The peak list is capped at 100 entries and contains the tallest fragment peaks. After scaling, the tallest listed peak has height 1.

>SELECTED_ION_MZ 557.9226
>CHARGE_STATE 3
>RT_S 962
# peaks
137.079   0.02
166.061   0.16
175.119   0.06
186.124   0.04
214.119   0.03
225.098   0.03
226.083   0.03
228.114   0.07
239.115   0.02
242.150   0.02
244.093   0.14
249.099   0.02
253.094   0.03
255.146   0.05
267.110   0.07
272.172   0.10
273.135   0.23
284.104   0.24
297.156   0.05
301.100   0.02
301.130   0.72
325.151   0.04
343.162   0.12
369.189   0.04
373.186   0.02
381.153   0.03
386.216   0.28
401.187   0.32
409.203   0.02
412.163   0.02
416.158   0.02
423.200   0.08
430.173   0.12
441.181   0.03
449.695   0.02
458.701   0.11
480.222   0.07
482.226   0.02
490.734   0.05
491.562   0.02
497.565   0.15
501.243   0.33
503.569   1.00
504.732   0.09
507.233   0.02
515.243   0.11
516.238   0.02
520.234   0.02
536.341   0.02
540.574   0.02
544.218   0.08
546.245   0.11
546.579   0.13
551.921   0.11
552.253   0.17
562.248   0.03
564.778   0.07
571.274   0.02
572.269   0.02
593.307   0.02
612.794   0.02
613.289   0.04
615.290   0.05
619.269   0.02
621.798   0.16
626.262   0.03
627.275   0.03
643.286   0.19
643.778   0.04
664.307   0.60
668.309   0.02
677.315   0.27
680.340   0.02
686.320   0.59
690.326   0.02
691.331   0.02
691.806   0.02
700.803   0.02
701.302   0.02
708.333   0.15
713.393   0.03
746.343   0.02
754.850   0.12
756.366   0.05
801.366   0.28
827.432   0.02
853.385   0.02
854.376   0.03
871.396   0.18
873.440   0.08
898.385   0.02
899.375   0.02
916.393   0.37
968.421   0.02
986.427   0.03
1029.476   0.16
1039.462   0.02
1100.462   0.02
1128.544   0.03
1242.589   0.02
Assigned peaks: {"175.119": "y(1)", "272.172": "y(2)", "386.216": "y(3)", "501.243": "y(4)", "664.307": "y(5)", "801.366": "y(6)", "401.187": "y(6)^2", "916.393": "y(7)", "458.701": "y(7)^2", "1029.476": "y(8)", "515.243": "y(8)^2", "1128.544": "y(9)", "564.778": "y(9)^2", "1242.589": "y(10)", "621.798": "y(10)^2", "686.320": "y(11)^2", "754.850": "y(12)^2", "503.569": "y(12)^3", "301.130": "b(2)", "430.173": "b(3)", "544.218": "b(4)", "643.286": "b(5)", "756.366": "b(6)", "871.396": "b(7)", "504.732": "b(8)^2", "643.778": "b(10)^2", "700.803": "b(11)^2", "255.146": "y(2)-17", "369.189": "y(3)-17", "898.385": "y(7)-18", "899.375": "y(7)-17", "449.695": "y(7)-18^2", "612.794": "y(10)-18^2", "613.289": "y(10)-17^2", "677.315": "y(11)-18^2", "746.343": "y(12)-17^2", "412.163": "b(3)-18", "626.262": "b(5)-17", "853.385": "b(7)-18", "854.376": "b(7)-17", "273.135": "a(2)", "615.290": "a(5)", "551.921": "precursor-18^3", "552.253": "precursor-17^3", "186.124": "internal-NV-28", "214.119": "internal-NV", "225.098": "internal-DH-28", "226.083": "internal-EN-18", "239.115": "internal-HE-28", "244.093": "internal-EN", "249.099": "internal-HE-18", "253.094": "internal-DH", "267.110": "internal-HE", "325.151": "internal-ENV-18", "343.162": "internal-ENV", "381.153": "internal-HEN", "416.158": "internal-DHY", "480.222": "internal-HENV", "701.302": "b(11)^2 isotope"}
Suggested sequence: YHENVIDHYDNPR
Estimated probability: 99%
Monoisotopic mass: 1670.7437 Da | Precursor error: +1.3 ppm | Intensity explained: 81% | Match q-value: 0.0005 | Termini: one end was not made by the enzyme | Residues the ladder does not order: none

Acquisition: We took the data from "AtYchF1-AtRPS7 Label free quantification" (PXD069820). Taxonomy: Arabidopsis thaliana. Experimental condition: material: whole seedlings; time: 11 days old. The peptides result from digestion with trypsin. Acquisition: HCD on Orbitrap Fusion Lumos.